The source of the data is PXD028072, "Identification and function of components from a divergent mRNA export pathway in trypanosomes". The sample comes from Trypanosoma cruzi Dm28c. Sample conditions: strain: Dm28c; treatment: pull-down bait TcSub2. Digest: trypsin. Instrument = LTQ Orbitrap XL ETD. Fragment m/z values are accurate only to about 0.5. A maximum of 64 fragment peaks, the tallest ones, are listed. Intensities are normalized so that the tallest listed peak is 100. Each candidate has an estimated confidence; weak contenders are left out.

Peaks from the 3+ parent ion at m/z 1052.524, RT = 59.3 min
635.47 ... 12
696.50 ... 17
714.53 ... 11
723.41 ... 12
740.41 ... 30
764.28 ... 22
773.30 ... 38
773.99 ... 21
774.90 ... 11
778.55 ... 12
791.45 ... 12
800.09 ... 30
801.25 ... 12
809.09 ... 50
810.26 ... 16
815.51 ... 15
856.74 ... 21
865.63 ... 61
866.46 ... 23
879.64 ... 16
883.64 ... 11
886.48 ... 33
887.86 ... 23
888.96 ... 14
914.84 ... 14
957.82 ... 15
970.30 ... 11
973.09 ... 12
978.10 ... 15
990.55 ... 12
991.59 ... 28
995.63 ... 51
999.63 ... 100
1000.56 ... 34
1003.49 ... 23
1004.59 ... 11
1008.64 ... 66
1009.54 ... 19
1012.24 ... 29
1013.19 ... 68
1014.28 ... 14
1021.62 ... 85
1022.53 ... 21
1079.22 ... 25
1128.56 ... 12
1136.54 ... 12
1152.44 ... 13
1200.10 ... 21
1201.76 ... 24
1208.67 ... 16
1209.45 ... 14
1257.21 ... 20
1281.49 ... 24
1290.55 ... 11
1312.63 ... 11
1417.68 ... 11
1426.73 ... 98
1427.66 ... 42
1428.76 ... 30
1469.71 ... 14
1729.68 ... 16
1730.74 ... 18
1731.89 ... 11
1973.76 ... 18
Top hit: [Delta:H(2)C(2)]-ENGFEHPSEVQHQALPQAMLGADILAQAK
Conf.: very low, 25%
Marked peaks: b6 = 740.41, b13^2+ = 773.30, b14^2+ = 809.09, b15^2+ = 865.63, y9 = 886.48, b17^2+ = 978.10, y10 = 999.63, y10 isotope = 1000.56, b18^2+ = 1013.19, b19^2+ = 1079.22, b10 = 1152.44, y12 = 1201.76, y23^2+ = 1208.67, b23^2+ = 1257.21, b12 = 1417.68, y14 = 1426.73, y14 isotope = 1427.66, b27^2+ = 1469.71, b15 = 1729.68, b15 isotope = 1730.74